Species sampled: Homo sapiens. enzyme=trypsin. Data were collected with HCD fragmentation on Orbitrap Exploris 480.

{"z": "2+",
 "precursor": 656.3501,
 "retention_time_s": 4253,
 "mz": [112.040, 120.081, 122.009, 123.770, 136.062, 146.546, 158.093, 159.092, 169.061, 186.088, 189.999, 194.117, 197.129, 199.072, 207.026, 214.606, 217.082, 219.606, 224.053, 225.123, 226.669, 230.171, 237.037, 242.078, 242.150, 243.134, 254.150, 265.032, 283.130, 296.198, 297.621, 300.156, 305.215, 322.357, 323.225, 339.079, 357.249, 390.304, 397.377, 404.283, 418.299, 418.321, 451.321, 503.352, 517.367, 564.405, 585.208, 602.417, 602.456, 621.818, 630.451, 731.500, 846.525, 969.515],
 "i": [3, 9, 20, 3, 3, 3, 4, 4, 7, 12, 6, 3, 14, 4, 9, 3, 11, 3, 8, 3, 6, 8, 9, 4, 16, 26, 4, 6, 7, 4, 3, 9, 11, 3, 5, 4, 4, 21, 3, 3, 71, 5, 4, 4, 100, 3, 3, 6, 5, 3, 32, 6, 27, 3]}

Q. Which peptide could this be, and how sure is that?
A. (+304.21)-IVITDC(+45.99)GQL (0.95)

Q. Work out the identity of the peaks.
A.
m/z 418.30: b(1)
m/z 517.37: b(2)
m/z 630.45: b(3)
m/z 731.50: b(4)
m/z 846.53: b(5)
m/z 242.15: y(2)-H2O
m/z 243.13: y(2)-NH3
m/z 300.16: y(3)-NH3
m/z 390.30: a(1)
m/z 602.46: a(3)
m/z 158.09: int. GQ-CO
m/z 186.09: int. GQ
m/z 199.07: int. TD-H2O
m/z 207.03: int. C(+45.99)G
m/z 217.08: int. TD
m/z 237.04: int. DC(+45.99)-CO
m/z 265.03: int. DC(+45.99)
m/z 305.22: whole tag